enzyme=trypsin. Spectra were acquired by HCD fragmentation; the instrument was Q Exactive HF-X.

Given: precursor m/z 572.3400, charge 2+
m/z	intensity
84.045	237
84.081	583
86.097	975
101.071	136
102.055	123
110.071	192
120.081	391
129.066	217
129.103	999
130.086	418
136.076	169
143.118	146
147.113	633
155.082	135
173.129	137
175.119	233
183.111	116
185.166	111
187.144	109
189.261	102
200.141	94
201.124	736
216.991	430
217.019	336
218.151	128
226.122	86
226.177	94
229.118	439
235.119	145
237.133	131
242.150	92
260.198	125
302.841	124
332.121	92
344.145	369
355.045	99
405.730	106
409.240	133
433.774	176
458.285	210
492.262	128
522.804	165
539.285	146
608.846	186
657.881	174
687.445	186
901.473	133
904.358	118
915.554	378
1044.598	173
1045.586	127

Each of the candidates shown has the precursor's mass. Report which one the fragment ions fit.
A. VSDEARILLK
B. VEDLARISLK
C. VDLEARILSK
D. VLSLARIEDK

Choice B, VEDLARISLK.

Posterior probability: 0.99
Matched peaks:
y1 147.11
y2 260.20
y6 687.45
y8 915.55
y8^2+ 458.29
y9 1044.60
y9^2+ 522.80
b2 229.12
b3 344.15
y1-H2O 129.10
y1-NH3 130.09
a2 201.12
E-H2O immonium 84.05
K-NH3 immonium 84.08
L/I immonium 86.10
E immonium 102.06